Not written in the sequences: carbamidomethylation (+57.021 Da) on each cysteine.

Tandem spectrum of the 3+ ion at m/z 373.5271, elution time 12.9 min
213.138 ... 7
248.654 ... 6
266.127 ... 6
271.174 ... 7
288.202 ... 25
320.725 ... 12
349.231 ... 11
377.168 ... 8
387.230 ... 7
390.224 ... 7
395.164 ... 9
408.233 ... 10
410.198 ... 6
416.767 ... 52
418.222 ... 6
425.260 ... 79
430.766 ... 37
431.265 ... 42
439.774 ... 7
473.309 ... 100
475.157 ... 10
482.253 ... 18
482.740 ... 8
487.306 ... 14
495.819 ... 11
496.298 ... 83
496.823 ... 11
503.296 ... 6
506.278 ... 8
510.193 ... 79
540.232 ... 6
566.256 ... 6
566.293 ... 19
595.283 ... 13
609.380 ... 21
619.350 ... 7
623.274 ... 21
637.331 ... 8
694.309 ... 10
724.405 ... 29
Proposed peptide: HQEDLAHIR, confident
Modifications: none
Theoretical neutral mass: 1117.5629 Da
Observed mass: 1117.559 Da
Peak labels: {"y3++": 213.138, "y4++": 248.654, "b2": 266.127, "y2-NH3": 271.174, "y2": 288.202, "b3": 395.164, "y3-NH3": 408.233, "y7-H2O++": 418.222, "y3": 425.260, "y8-H2O++": 482.253, "y8-NH3++": 482.740, "y4": 496.298, "b4": 510.193, "a5": 595.283, "y5": 609.380, "b5": 623.274, "b6": 694.309, "y6": 724.405}

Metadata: The sample analysed here came from Flavobacterium sp. F52. Sample details: strain: DSM2064 (UW101); material: whole cells; medium: minimal A medium with xyloglucan. enzyme=trypsin. Recorded on Orbitrap Fusion.